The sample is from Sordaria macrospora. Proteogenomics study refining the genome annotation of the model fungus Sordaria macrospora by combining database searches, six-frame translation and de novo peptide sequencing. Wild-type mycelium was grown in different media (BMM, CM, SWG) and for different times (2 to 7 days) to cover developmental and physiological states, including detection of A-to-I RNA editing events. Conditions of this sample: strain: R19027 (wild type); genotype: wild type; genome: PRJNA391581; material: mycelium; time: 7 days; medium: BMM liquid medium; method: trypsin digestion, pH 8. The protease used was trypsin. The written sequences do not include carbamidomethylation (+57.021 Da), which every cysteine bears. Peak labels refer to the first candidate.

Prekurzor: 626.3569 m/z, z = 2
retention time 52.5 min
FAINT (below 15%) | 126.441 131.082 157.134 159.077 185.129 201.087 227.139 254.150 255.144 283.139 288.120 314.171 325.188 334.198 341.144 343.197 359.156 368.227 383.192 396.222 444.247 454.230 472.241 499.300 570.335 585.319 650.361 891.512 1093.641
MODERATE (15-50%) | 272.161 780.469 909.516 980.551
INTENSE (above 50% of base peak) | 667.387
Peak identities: 667.387: y6; 980.551: b10; 780.469: y7; 909.516: y8; 272.161: b3; 472.241: b5; 314.171: int. IAE; 343.197: b4; 159.077: b2; 185.129: int. AI; 201.087: int. AE; 454.230: b5-H2O; 325.188: b4-H2O; 334.198: y6++; 444.247: a5; 396.222: int. IPAN; 131.082: a2; 650.361: y6-NH3; 254.150: b3-H2O; 283.139: int. PAN; 368.227: y3-NH3; 157.134: int. AI-CO; 570.335: y5; 499.300: y4; 891.512: y8-H2O; 255.144: y2-NH3; 585.319: b6; 1093.641: y10
Possible sequences: {"SAIAEIPANLPR": "99%"}
Calculated monoisotopic mass: 1250.6983 Da; Mass error: +0.8 ppm; Intensity explained: 94%; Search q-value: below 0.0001; Observed mass: 1250.699 Da; Order not shown by the fragments: S1-A2, N9-L10, P11-R12